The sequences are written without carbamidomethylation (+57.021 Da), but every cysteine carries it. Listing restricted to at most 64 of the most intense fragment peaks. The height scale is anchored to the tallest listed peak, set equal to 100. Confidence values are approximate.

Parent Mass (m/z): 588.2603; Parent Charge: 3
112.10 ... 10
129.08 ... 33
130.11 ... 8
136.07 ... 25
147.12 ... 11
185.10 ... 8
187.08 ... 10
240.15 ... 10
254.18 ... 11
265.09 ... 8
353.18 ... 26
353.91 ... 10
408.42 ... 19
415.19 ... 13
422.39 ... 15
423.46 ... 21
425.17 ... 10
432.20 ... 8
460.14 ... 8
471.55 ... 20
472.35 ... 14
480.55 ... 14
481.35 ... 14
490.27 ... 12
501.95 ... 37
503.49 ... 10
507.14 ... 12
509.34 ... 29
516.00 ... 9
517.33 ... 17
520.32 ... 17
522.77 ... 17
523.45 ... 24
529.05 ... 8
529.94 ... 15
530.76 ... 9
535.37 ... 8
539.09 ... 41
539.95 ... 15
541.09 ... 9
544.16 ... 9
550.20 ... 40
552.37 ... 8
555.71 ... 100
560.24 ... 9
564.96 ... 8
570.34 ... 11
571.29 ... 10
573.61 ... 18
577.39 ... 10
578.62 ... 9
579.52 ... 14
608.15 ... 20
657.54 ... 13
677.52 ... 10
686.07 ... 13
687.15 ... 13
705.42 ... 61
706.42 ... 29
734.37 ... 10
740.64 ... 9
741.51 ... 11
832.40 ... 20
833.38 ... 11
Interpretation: S(ph)PSVS(ph)PSKQPVSTSSK
Est. probability: 0.55
Alternatives: SPS(ph)VS(ph)PSKQPVSTSSK [0.35]; S(ph)PSVSPS(ph)KQPVSTSSK [0.05]
These differ only in where the modification sits.
From protein: Syndetin (VPS50, Q96JG6); Organism: Homo sapiens
Peak labels (top candidate):
m/z 147.12: y1 +K
m/z 422.39: y4 +TSS
m/z 509.34: y5 +S
m/z 705.42: y7 +PV
m/z 573.61: y11²⁺
m/z 265.09: b2 +S(ph)P
m/z 529.94: b9²⁺
m/z 129.08: y1-H2O
m/z 254.18: b3-H3PO4
m/z 520.32: b5-H3PO4
m/z 832.40: b8-H3PO4
m/z 555.71: precursor-H3PO4³⁺

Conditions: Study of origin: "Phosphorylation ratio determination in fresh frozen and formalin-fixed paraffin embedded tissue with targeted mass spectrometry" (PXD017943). The analysed material came from Homo sapiens. Recorded for this sample: material: fresh frozen brain tissue; clinical group: normal brain. Spectra were acquired on Orbitrap Fusion Lumos. Fragment m/z values are accurate only to about 0.5.